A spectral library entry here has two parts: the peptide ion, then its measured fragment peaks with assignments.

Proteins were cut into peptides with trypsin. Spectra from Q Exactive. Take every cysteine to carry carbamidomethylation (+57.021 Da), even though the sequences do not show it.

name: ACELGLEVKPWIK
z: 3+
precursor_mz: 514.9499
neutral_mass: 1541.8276
|m/e|I %|label|
|:-:|:-:|:-:|
|100.071|7||
|102.055|34|imm. E|
|110.071|32||
|115.087|15||
|119.049|8||
|120.081|51||
|129.102|47|y1-H2O+|
|130.087|25|y1-NH3+|
|136.076|100||
|142.122|8||
|147.113|13|y1+|
|153.076|9||
|159.091|10|imm. W|
|171.112|9||
|175.119|36||
|183.075|10||
|185.165|10||
|187.144|12||
|197.128|9||
|200.104|10||
|204.080|11|a2+|
|215.049|26||
|215.139|30||
|232.073|12|b2+|
|260.197|11|y2+|
|284.137|10||
|290.080|10||
|300.156|8||
|321.129|8||
|329.144|9||
|339.140|28||
|397.224|8||
|452.225|41||
|456.231|41||
|535.321|22|y9++|
|543.329|51|y4+|
|551.298|10||
|566.310|52||
|591.869|14|y10++|
|603.299|86||
|621.800|12||
|637.327|9||
|663.315|9||
|671.419|14|y5+|
|680.334|40||
|702.368|32||
|703.370|52||
|770.481|9|y6+|
|816.486|13||
|818.389|12||
|865.433|12||
|899.528|10|y7+|
|900.558|8||
|1002.511|14||
|1069.659|9|y9+|
|1131.530|10||
Certainty: 0.99

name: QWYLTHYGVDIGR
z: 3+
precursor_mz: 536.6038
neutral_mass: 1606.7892
|m/e|I %|label|
|:-:|:-:|:-:|
|102.055|6||
|110.071|50|imm. H|
|115.087|13||
|119.049|4||
|129.102|16||
|130.066|8||
|130.086|6||
|132.081|3||
|136.076|100|imm. Y|
|143.082|7||
|147.113|6||
|156.077|3||
|159.092|3|imm. W|
|173.129|13||
|175.119|6|y1+|
|201.124|10||
|207.113|3||
|212.103|3||
|215.114|3|y2-NH3+|
|218.150|11||
|232.140|8|y2+|
|235.108|7||
|235.145|4||
|239.114|15|TH internal|
|249.160|8|YL-CO internal|
|269.139|11||
|270.123|22||
|277.155|3|YL internal|
|287.150|6|a2+|
|297.134|10|b2-H2O+|
|298.118|3|b2-NH3+|
|299.062|7||
|301.129|2|HY internal|
|321.177|3||
|333.178|7||
|345.224|32|y3+|
|365.183|3||
|392.198|6||
|406.198|6|b6-H2O++|
|458.734|23|y8++|
|460.193|4|b3-H2O+|
|460.254|7|y4+|
|496.239|13||
|509.258|9|y9++|
|530.600|3|p-H2O+++|
|559.319|6|y5+|
|565.800|3|y10++|
|573.291|7||
|582.310|3||
|609.323|3||
|616.341|41|y6+|
|630.303|2||
|647.333|7|y11++|
|654.866|3||
|656.317|16||
|724.350|3||
|753.369|3||
|779.404|48|y7+|
|816.442|10||
|853.392|3||
|916.460|9|y8+|
|953.508|3||
|1016.462|3||
|1017.500|6||
Certainty: 0.99

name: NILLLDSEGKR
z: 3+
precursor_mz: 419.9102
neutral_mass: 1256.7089
|m/e|I %|label|
|:-:|:-:|:-:|
|101.071|3||
|102.055|11|imm. E|
|110.072|4||
|112.961|3||
|120.081|23||
|129.102|19||
|130.087|5||
|136.075|12||
|141.102|14||
|147.112|12||
|149.023|13||
|155.081|3||
|155.118|27||
|157.133|9||
|171.112|3||
|175.119|26|y1+|
|181.098|9||
|183.112|22||
|187.108|4||
|187.145|3||
|199.180|73|IL-CO internal|
|200.139|100|a2+|
|201.123|4|LD-CO internal|
|207.112|14||
|227.175|26|IL internal|
|228.134|18|b2+|
|229.118|9|LD internal|
|248.158|3||
|288.657|9|y5++|
|307.164|5||
|310.173|3||
|346.171|10|y6++|
|360.236|19|y3+|
|385.224|5||
|393.712|3|y7-H2O++|
|402.716|21|y7++|
|408.560|3||
|459.255|16|y8++|
|464.762|3||
|489.278|4|y4+|
|515.800|4|y9++|
|536.788|3||
|576.311|41|y5+|
|603.391|4||
|683.323|3||
|691.335|68|y6+|
|804.419|77|y7+|
|814.399|3||
|917.498|18|y8+|
Certainty: 0.99

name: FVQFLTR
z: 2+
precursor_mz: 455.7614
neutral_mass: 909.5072
|m/e|I %|label|
|:-:|:-:|:-:|
|101.071|10|imm. Q|
|103.055|2||
|110.072|3||
|117.103|1||
|120.081|100|imm. F|
|129.102|5||
|136.076|5||
|158.093|1|y1-NH3+|
|175.119|13|y1+|
|215.139|1|LT internal|
|219.149|58|a2+|
|228.134|3|VQ internal|
|231.113|4||
|247.144|8|b2+|
|248.141|4|QF-CO internal|
|259.140|6|y2-NH3+|
|276.134|3|QF internal|
|276.167|10|y2+|
|277.160|1||
|323.687|12|y5-H2O++|
|363.387|2||
|375.203|3|b3+|
|389.254|10|y3+|
|519.294|1|y4-NH3+|
|536.319|33|y4+|
|646.367|9|y5-H2O+|
|647.353|18|y5-NH3+|
|664.378|69|y5+|
|763.445|13|y6+|
Certainty: 0.99

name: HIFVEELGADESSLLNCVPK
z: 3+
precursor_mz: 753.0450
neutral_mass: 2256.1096
|m/e|I %|label|
|:-:|:-:|:-:|
|102.055|27|imm. E|
|110.072|18|imm. H|
|120.081|16|imm. F|
|129.066|9|GA internal|
|129.102|15|y1-H2O+|
|136.076|16||
|147.113|15|y1+|
|171.113|10|LG internal|
|223.155|16|a2+|
|226.155|9|y2-H2O+|
|244.165|100|y2+|
|245.076|10|DE internal|
|251.150|36|b2+|
|283.141|9||
|314.098|12||
|373.193|9||
|380.207|12|b3-H2O+|
|388.165|9|LNC internal|
|497.284|30|b4+|
|503.266|9|y4+|
|617.307|31|y5+|
|626.323|29|b5+|
|647.864|33||
|730.393|59|y6+|
|737.357|10|b6-H2O+|
|755.371|76|b6+|
|868.452|34|b7+|
|892.483|11||
|925.466|30|b8+|
|930.503|17|y8+|
|996.508|32|b9+|
|1017.531|34|y9+|
|1111.527|13|b10+|
|1112.544|11||
|1396.629|10|b13-H2O+|
Certainty: 0.99